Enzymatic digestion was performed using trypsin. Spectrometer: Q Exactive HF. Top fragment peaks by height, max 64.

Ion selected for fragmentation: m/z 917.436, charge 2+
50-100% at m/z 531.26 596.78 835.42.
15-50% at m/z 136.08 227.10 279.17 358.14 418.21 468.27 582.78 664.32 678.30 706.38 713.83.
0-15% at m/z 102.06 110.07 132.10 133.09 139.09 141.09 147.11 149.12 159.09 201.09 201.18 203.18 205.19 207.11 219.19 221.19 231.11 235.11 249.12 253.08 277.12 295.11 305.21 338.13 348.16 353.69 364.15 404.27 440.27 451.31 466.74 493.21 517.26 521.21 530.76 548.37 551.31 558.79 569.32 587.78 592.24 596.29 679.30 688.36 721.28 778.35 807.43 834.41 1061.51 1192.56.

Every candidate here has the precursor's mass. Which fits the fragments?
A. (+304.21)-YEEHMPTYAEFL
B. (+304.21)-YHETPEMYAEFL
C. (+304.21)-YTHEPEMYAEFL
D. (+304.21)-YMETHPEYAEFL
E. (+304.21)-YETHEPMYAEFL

Result: C, (+304.21)-YTHEPEMYAEFL. How many b and y ions match? 8 for A, 11 for B, 13 for C, 8 for D and 11 for E.

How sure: near certain, 99%
Explained peaks: y1 = 132.10 | y2 = 279.17 | b1 = 468.27 | b2 = 569.32 | b3 = 706.38 | b4 = 835.42 | b6 = 1061.51 | b6^2+ = 531.26 | b7 = 1192.56 | b7^2+ = 596.78 | b8^2+ = 678.30 | b9^2+ = 713.83 | b10^2+ = 778.35 | b2-H2O = 551.31 | b3-H2O = 688.36 | b7-H2O^2+ = 587.78 | a1 = 440.27 | a4 = 807.43 | int(AE) = 201.09 | int(YA-CO) = 207.11 | int(EP) = 227.10 | int(YA) = 235.11 | int(EF-CO) = 249.12 | int(EF) = 277.12 | int(MY) = 295.11 | int(PEM) = 358.14 | int(YAE) = 364.15 | int(PEMY) = 521.21 | int(PEMYA) = 592.24 | int(PEMYAE) = 721.28 | imm. E = 102.06 | imm. H = 110.07 | imm. Y = 136.08